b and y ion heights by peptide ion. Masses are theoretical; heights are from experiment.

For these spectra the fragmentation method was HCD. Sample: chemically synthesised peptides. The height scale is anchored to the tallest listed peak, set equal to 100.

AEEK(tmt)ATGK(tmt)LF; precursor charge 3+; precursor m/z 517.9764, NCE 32
693.450 100 "y4"
794.497 63 "y5"
676.421 43 "y8++"
611.900 35 "y7++"
201.087 33 "b2"
865.534 30 "y6"
637.379 28 "b8++"
687.387 23 "b4"
166.086 18 "y1"
344.197 15 "b4++"
636.428 15 "y3"
693.922 9 "b9++"
758.425 8 "b5"
279.170 7 "y2"
430.240 7 "b6++"
330.130 6 "b3"
379.716 5 "b5++"
433.271 3 "y6++"
740.942 2 "y9++"

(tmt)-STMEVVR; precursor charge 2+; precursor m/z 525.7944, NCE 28
175.119 100 "y1"
678.333 46 "b4"
777.401 43 "b5"
373.256 39 "y3"
876.470 29 "b6"
317.202 10 "b1"
549.290 8 "b3"
734.387 6 "y6"
274.187 3 "y2"
418.250 3 "b2"
502.298 3 "y4"
633.339 3 "y5"

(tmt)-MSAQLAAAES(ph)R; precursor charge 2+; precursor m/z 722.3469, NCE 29
175.119 100 "y1"
361.211 99 "b1"
647.338 92 "b4"
760.422 78 "b5"
902.497 74 "b7"
831.460 67 "b6"
973.534 41 "b8"
448.243 39 "b2"
519.280 33 "b3"
1102.576 30 "b9"
342.117 19 "y2"

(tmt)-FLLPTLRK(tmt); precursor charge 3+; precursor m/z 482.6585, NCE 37
603.407 100 "b3"
490.323 85 "b2"
376.276 45 "y1"
377.239 39 "b1"
535.368 28 "y7++"
843.561 25 "y5"
535.850 22 "b7++"
422.284 14 "y5++"
801.507 14 "b5"
478.826 10 "y6++"
323.234 6 "y3++"
914.591 5 "b6"
956.645 5 "y6"
1069.729 4 "y7"